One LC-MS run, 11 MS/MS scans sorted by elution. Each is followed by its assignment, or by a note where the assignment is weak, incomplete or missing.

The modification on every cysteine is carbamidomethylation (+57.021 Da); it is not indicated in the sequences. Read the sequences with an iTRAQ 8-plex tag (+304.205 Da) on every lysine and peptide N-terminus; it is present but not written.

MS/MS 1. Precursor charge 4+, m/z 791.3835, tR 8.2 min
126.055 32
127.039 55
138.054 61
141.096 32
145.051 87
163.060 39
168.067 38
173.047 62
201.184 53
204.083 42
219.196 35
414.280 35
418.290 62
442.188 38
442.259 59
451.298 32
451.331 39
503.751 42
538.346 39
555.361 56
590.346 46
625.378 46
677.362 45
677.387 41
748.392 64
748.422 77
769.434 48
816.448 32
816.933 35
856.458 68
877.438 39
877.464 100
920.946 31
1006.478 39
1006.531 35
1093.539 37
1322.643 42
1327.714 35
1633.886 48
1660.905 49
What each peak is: 538.346: y2 +SK, 625.378: y3 +S, 769.434: y5 +GS, 856.458: y6 +S, 920.946: y17^2, 418.290: b1 +L, 590.346: b3 +GD, 677.387: b4 +S, 748.422: b5 +A, 877.464: b6 +E, 1093.539: b8 +ES, 1322.643: b11 +SAA
Possible sequences:
1) LGDSAEESSAAPATGDGQTN[+0.9840]AASGSSSK | low
2) LGDSAEESSAAPATGDGQTNAASGSSSK selected as M+1 | very low
3) LGDSAEESSAAPATGDGQ[+0.9840]TNAASGSSSK | very low

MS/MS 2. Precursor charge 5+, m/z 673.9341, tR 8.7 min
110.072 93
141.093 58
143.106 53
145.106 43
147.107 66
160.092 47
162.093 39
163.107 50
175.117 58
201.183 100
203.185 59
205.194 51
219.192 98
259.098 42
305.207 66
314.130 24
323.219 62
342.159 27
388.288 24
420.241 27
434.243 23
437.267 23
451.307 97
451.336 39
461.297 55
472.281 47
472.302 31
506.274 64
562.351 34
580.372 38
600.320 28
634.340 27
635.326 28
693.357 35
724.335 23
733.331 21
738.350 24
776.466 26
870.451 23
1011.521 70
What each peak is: 175.117: y1 +R, 472.281: y4 +PTV, 1011.521: y9, 506.274: y9^2, 635.326: b3 +SNE
Possible sequences:
1) SNEM[+15.9949]DEDPKQEVQAQPNQAEPTVR selected as M+1 | low

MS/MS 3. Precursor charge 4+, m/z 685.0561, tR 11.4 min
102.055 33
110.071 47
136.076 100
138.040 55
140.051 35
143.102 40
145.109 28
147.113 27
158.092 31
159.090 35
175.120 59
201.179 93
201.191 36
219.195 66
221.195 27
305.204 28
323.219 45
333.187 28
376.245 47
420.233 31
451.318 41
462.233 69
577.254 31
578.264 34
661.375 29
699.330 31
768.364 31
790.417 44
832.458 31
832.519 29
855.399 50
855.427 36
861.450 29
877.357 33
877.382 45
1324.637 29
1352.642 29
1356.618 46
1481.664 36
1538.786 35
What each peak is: 175.120: y1 +R, 333.187: y3 +SA, 462.233: y4 +E, 577.254: y5 +N[+0.9840], 877.382: y8 +GGW, 1352.642: b11, 1481.664: b12 +E, 158.092: y1-NH3, 102.055: immonium E, 136.076: immonium Y, 159.090: immonium W
Possible sequences:
1) GGAGRDEYGGQEESYGGWN[+0.9840]ESAR | high
Modified residues: deamidation on N19

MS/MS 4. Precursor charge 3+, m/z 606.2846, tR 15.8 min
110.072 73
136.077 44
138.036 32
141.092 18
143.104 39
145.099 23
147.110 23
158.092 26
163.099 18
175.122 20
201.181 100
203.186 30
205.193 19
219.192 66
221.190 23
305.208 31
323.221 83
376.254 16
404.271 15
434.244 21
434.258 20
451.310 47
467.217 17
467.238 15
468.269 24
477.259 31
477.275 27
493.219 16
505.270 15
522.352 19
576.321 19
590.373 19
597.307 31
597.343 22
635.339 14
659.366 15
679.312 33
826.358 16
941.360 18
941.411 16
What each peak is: 175.122: y1 +R, 493.219: y4 +TCG, 826.358: y7 +EGF, 941.360: y8 +D, 434.258: b1 +E, 158.092: y1-NH3, 679.312: y6-H2O
Possible sequences:
1) EAEQIDEGFTCGR selected as M+1 | low
2) EAEQ[+0.9840]IDEGFTCGR | very low

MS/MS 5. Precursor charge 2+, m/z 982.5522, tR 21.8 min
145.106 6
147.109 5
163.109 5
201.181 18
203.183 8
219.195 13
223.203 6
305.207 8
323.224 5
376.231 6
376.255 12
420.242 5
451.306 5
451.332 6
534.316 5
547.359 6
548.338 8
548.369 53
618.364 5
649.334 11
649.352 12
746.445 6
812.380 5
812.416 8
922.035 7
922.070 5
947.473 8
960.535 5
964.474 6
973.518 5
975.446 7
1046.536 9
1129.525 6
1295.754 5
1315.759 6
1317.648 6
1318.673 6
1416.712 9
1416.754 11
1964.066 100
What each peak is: 548.369: y2 +PK, 1315.759: y9, 376.255: b1 +A, 534.316: b3 +SA, 649.352: b4 +D, 812.416: b5 +Y, 1317.648: b10, 1416.712: b11 +V, 1129.525: b8-H2O
Possible sequences:
1) ASADYYATLGVPK | very high
Modified residues: only the fixed ones
Protein's organism: Arachis hypogaea

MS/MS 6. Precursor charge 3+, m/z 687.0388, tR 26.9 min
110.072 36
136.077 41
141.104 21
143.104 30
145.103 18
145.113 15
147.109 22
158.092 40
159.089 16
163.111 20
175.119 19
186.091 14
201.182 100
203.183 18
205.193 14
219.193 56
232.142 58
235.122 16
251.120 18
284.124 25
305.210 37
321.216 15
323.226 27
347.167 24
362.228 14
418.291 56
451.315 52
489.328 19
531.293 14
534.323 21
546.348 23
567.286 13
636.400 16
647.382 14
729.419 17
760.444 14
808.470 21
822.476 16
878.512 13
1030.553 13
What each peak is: 451.315: y1 +K, 636.400: y3 +AN, 822.476: y5 +AD, 418.291: b1 +L, 489.328: b2 +A, 546.348: b3 +G, 878.512: b6 +FNA, 305.210: tag ion
Possible sequences:
1) LAGFNAFGGPADANK selected as M+1 | high
2) LAGFN[+0.9840]AFGGPADANK | very low
Modified residues: only the fixed ones

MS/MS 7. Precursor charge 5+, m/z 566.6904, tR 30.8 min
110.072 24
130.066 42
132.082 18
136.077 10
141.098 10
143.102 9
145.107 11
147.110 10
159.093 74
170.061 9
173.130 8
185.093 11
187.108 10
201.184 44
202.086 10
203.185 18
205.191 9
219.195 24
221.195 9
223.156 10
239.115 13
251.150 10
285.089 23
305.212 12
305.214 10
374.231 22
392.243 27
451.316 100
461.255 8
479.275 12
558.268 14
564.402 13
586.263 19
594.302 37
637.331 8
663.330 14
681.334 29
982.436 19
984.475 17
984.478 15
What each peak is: 451.316: y1 +K, 564.402: y2 +I, 392.243: b1 +S, 479.275: b2 +S, 594.302: b3 +N[+0.9840], 681.334: b4 +S, 982.436: b6 +WD, 663.330: b4-H2O, 185.093: int. PS, 223.156: int. HI-CO, 239.115: int. TH, 251.150: int. HI, 586.263: int. PSYTH, 110.072: immonium H, 136.077: immonium Y, 159.093: immonium W, 305.212: tag ion
Possible sequences:
1) SSN[+0.9840]SWDPSYTHIGIDVNSIK | high
Modified residues: deamidation on N3
Protein's organism: Arachis hypogaea

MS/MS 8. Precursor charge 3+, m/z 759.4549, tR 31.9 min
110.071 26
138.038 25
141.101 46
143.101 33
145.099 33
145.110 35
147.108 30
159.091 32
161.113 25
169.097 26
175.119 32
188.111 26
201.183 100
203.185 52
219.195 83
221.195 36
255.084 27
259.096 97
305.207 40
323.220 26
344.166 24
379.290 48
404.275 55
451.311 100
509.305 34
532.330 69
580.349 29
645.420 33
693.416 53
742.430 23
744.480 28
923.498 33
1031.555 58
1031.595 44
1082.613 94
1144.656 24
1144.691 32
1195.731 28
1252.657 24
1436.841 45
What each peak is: 175.119: y1 +R, 404.275: b1 +V, 532.330: b2 +Q, 645.420: b3 +I, 744.480: b4 +V, 1031.555: b7 +GDD, 1144.656: b8 +L, 305.207: tag ion
Possible sequences:
1) VQIVGDDLLVTNPKR selected as M+1 | high
2) VQIVGDDLLVTN[+0.9840]PKR | very low
Modified residues: only the fixed ones

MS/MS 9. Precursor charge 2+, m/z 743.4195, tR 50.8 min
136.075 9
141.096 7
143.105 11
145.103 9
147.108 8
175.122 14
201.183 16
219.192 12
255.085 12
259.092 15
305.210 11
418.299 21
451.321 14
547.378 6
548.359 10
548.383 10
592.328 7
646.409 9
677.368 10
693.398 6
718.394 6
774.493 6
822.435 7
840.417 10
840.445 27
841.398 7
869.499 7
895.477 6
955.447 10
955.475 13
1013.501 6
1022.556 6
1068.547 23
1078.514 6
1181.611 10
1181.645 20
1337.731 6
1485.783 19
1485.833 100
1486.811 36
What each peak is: 451.321: y1 +K, 840.445: y4 +EME, 955.475: y5 +D, 1068.547: y6 +L, 418.299: b1 +L, 646.409: b3 +LD, 693.398: y3-H2O, 822.435: y4-H2O
Possible sequences:
1) LLDEMEK | low
2) LIDGALNYFR | very low

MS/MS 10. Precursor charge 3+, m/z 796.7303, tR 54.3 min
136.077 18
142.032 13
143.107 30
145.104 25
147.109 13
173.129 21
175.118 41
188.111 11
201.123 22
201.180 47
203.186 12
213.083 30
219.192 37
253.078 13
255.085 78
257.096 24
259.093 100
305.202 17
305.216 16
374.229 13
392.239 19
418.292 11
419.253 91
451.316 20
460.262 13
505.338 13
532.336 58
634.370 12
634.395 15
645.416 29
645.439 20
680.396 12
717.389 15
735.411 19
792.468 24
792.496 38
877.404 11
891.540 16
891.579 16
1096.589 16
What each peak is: 175.118: y1 +R, 460.262: y3 +ER, 877.404: y14^2, 392.239: b1 +S, 505.338: b2 +I, 634.370: b3 +E, 735.411: b4 +T, 1096.589: b7 +VFD
Possible sequences:
1) SIETVFDLLEMDDDERR selected as M+1 | moderate

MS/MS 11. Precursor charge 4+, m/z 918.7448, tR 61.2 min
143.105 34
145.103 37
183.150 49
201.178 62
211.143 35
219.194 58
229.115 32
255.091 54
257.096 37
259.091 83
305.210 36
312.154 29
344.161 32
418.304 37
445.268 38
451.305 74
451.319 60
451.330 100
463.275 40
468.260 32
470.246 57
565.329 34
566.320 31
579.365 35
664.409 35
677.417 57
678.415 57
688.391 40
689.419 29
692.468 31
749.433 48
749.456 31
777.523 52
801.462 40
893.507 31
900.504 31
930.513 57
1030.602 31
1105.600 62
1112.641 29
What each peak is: 451.319: y1 +K, 692.468: y3 +LQ, 418.304: b1 +I, 565.329: b2 +M[+15.9949], 678.415: b3 +L, 749.456: b4 +A, 1030.602: b7-H2O
Possible sequences:
1) IM[+15.9949]LAIADGLGSFPIQMVLEDDDNSLLQK selected as M+1 | low
2) IM[+15.9949]LAIADGLGSFPIQMVLEDDDN[+0.9840]SLLQK | very low

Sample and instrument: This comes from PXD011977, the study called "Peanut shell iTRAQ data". Sample from Arachis hypogaea. Sample conditions: run type: fraction series; material: shell; extract: high-pH reversed-phase peptide fraction; itraq channels: mixed treatment conditions. Enzyme: trypsin. The experiment used TripleTOF 5600 as its mass spectrometer.